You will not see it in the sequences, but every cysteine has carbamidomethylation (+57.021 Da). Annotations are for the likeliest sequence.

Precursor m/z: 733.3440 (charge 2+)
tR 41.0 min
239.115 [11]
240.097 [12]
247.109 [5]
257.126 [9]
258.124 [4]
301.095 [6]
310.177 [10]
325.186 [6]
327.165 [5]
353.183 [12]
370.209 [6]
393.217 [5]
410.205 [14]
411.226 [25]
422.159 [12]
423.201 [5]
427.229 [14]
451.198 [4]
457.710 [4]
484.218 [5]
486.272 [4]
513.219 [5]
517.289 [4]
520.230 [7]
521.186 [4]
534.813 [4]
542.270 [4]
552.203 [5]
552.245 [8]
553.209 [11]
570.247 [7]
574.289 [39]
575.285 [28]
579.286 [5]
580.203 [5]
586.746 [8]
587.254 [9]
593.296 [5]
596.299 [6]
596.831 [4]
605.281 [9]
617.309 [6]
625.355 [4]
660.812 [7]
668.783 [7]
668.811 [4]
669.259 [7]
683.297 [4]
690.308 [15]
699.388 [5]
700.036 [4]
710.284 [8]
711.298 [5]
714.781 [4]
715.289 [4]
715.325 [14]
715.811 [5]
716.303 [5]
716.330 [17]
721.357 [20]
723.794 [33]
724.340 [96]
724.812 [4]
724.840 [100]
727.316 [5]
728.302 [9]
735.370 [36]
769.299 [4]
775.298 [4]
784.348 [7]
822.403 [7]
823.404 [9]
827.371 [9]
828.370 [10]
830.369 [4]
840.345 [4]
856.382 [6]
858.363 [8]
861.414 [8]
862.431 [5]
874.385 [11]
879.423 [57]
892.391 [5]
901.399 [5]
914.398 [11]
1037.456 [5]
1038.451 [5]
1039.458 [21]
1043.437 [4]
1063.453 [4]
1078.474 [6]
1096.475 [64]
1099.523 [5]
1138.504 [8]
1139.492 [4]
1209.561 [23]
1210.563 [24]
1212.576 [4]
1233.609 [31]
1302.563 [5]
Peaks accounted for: [(724.84, "precursor-NH3²⁺"), (724.34, "precursor-H2O²⁺"), (1096.48, "y9"), (879.42, "y7"), (574.29, "y4"), (411.23, "y3"), (1210.56, "y10 M+1"), (1209.56, "y10"), (1039.46, "y8"), (721.36, "y5"), (427.23, "b4"), (410.21, "b4-NH3"), (353.18, "b3-NH3"), (240.10, "b2-NH3"), (239.12, "b2-H2O"), (874.39, "b8-H2O"), (310.18, "y2"), (728.30, "b7-NH3"), (257.13, "b2"), (605.28, "y10²⁺"), (587.25, "b5"), (861.41, "y7-H2O"), (1138.50, "b10-H2O"), (822.40, "y6"), (520.23, "y8²⁺"), (370.21, "b3"), (1078.47, "y9-H2O"), (1038.45, "b9-NH3"), (1037.46, "b9-H2O"), (727.32, "b7-H2O"), (393.22, "y3-H2O"), (892.39, "b8"), (1302.56, "b11-NH3"), (1139.49, "b10-NH3")]
Proposed peptide: QQLGCGTFYTYK
Match confidence: 50%
Lower-ranked matches: QQIGCGTFYTYK, probability 50%
The I/L forms fit the peaks equally well.

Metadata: The sample was taken from Adineta vaga. Proteins were digested with trypsin. Run on timsTOF Pro.